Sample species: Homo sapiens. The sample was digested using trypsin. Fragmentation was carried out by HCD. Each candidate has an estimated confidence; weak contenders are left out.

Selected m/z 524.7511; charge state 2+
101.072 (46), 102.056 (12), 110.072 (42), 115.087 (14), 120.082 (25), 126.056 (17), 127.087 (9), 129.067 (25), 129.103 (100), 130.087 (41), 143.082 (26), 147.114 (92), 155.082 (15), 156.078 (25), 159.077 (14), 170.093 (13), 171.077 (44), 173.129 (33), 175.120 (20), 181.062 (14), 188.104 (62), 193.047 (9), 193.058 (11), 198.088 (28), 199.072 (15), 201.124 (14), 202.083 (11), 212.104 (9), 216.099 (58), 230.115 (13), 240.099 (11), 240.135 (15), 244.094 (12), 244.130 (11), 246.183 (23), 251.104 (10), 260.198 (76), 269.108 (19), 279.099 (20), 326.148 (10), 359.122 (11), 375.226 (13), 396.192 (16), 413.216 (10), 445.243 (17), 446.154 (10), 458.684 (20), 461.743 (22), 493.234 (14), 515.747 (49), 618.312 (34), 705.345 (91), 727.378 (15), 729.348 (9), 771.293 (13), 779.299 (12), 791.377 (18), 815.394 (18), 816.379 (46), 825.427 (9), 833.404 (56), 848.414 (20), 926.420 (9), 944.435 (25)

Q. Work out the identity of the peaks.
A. 129.103 (y1-H2O); 147.114 (y1); 705.345 (y6); 260.198 (y2); 188.104 (a2); 216.099 (b2); 833.404 (y7); 515.747 (precursor-H2O²⁺); 816.379 (y7-NH3); 101.072 (imm. Q); 130.087 (y1-NH3); 618.312 (y5); 198.088 (b2-H2O); 815.394 (y7-H2O); 199.072 (b2-NH3); 230.115 (int(TQ)); 771.293 (b7-H2O); 375.226 (y3); 102.056 (imm. E); 244.094 (int(NE)); 202.083 (int(SN)); 359.122 (int(NED)); 326.148 (b3-H2O); 446.154 (int(SNED)); 212.104 (int(TQ-H2O))

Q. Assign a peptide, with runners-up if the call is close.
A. NTQSNEDLK, 99%

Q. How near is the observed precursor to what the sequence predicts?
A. The calculated m/z comes out at 524.7489, for an error of +4.2 ppm.